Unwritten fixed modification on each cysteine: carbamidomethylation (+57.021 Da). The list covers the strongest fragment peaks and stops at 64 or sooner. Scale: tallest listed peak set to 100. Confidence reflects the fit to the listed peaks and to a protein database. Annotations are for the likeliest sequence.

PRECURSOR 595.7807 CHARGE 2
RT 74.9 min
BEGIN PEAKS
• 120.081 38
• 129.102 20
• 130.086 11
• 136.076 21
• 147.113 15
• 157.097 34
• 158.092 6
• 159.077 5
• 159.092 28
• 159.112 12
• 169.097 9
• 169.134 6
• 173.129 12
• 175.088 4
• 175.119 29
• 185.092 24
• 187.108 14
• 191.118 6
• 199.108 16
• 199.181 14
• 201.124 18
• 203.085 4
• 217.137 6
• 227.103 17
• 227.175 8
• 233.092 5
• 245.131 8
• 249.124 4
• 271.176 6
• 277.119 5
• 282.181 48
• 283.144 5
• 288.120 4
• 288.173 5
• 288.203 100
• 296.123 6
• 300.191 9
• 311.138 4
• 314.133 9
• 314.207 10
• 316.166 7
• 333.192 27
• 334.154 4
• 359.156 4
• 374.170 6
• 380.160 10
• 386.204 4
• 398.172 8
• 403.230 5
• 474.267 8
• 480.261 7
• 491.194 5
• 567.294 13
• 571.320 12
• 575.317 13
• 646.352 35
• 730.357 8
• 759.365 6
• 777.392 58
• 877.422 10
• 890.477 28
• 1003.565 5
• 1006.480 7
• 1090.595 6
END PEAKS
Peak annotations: 147.113 y1, 333.192 y2, 480.261 y3, 567.294 y4, 730.357 y5, 877.422 y6, 185.092 b2, 314.133 b3, 129.102 y1-H2O, 130.086 y1-NH3, 316.166 y2-NH3, 296.123 b3-H2O, 157.097 a2, 374.170 PEF internal, 380.160 FYS-H2O internal, 398.172 FYS internal, 120.081 F immonium, 136.076 Y immonium, 159.092 W immonium
Proposed peptides:
* SPEFYSFWK - very strong, 99%
Molecular formula: C60H75N11O15
Intensity explained: 33%
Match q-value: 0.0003
Source protein: Protein HflC (TDE_1333, Q73N23)
Protein positions: 317-325
Protein's organism: Treponema denticola
Neutral mass: 1189.547 Da
Residues the ladder does not order: S1-P2

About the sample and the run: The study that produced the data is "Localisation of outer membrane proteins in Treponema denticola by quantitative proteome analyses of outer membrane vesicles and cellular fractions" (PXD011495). Species sampled: Treponema denticola ATCC 35405. Sample details: strain: ATCC 35405. The peptides result from digestion with trypsin. The peptide ions were fragmented by HCD; the mass spectrometer was Q Exactive.